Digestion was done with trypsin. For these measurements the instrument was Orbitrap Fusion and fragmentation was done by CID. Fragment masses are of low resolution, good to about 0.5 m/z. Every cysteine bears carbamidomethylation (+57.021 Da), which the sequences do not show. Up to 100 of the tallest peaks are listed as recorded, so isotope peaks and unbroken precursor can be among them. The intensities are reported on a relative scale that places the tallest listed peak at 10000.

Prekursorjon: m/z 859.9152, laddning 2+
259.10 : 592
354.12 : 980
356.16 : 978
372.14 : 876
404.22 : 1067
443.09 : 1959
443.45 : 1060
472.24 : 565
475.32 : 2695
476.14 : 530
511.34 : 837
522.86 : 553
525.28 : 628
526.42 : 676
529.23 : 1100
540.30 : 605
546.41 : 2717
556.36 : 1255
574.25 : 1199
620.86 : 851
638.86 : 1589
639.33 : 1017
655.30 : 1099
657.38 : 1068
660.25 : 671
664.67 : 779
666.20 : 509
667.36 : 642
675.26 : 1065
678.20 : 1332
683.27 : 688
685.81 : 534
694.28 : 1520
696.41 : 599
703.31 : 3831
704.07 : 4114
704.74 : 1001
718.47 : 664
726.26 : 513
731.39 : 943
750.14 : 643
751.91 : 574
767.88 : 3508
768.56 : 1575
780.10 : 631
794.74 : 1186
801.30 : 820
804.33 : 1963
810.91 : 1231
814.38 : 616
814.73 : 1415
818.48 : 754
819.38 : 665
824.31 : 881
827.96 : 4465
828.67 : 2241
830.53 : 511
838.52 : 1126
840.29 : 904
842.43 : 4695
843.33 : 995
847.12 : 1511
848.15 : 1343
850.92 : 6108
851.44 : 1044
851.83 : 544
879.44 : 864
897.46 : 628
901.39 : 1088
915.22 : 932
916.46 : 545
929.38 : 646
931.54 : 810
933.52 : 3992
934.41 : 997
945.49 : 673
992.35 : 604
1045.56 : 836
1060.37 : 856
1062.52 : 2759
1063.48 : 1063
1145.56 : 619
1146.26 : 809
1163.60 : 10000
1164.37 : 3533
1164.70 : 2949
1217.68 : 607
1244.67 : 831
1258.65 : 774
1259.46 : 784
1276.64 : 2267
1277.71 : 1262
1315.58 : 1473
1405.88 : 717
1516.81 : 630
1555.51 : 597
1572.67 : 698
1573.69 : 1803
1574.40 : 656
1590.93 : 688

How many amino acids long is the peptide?
The peptide has 15 residues.

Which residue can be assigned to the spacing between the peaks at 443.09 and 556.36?
The match is leucine or isoleucine (L/I): gap 113.27, residue mass 113.08.

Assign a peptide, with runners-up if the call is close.
LAEELTEEEEAAKEK [99%]

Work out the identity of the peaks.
{"1163.60": "y10", "850.92": "parent-H2O^2", "933.52": "y8", "703.31": "y12^2", "767.88": "y13^2", "1062.52": "y9", "546.41": "y5", "475.32": "y4", "1276.64": "y11", "804.33": "y7", "443.09": "b4", "638.86": "y11^2", "1315.58": "b12", "1277.71": "y11 iso1", "556.36": "b5", "529.23": "y5-NH3", "657.38": "b6", "404.22": "y3", "675.26": "y6", "1063.48": "y9 iso1", "639.33": "b6-H2O", "934.41": "y8 iso1", "1244.67": "b11", "1258.65": "y11-H2O", "1572.67": "b14", "1516.81": "y13-H2O", "897.46": "b8-H2O", "259.10": "y2-NH3", "476.14": "y4 iso1"}